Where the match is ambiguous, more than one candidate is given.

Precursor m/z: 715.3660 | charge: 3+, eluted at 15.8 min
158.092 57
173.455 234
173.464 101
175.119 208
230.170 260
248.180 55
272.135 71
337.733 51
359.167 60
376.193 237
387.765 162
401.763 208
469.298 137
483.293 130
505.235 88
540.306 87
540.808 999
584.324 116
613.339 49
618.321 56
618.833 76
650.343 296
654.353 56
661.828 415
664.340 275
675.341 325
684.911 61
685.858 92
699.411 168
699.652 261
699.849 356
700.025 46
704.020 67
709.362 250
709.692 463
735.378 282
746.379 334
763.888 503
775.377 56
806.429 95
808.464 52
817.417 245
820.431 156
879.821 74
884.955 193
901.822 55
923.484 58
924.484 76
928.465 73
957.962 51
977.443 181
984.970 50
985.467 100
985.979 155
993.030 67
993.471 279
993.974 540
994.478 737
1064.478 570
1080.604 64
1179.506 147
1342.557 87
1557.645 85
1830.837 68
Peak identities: 158.092 is y1-NH3, 175.119 is y1, 230.170 is intact tag, 272.135 is y2-NH3, 337.733 is b2++, 359.167 is y3-NH3, 376.193 is y3, 401.763 is b3++, 483.293 is b4++, 505.235 is y4, 540.808 is b5++, 584.324 is b6++, 618.321 is y5, 664.340 is b7++, 675.341 is y6, 709.362 is p-H2O+++, 709.692 is p-NH3+++, 735.378 is b9++, 746.379 is y7, 763.888 is b10++, 817.417 is y8, 820.431 is b11++, 884.955 is b12++, 928.465 is b13++, 977.443 is y9, 1064.478 is y10, 1080.604 is b5, 1179.506 is y11, 1342.557 is y12
Top hit: [+229.1629]-K[+229.1629]SQYDSC[+57.0215]AAGLESNR (confident, 99%)
Modified residues: a TMT 6/10/11-plex tag on the N-terminus, a TMT 6/10/11-plex tag on K1 and carbamidomethylation on C7; Formula: C83[13C]8H148N24[15N]2O31S; Precursor mass error: +1.3 ppm; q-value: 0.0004; Protein: Intraflagellar transport protein 81 homolog (IFT81, Q8WYA0); Observed mass: 2143.076 Da; Residues whose order the peaks leave open: K1-S2

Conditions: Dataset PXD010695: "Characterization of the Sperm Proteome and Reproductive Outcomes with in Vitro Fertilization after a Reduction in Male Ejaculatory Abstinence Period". The sample originates from Homo sapiens. Sperm proteins digested with trypsin; label-free LC-MS/MS proteomics and analysis of lysine modifications (trimethyl, butyryl, propionyl, malonyl). The sample: material: sperm from semen; clinical group: normal. The proteins had been digested by trypsin. Instrument: Orbitrap Fusion; fragmentation: HCD.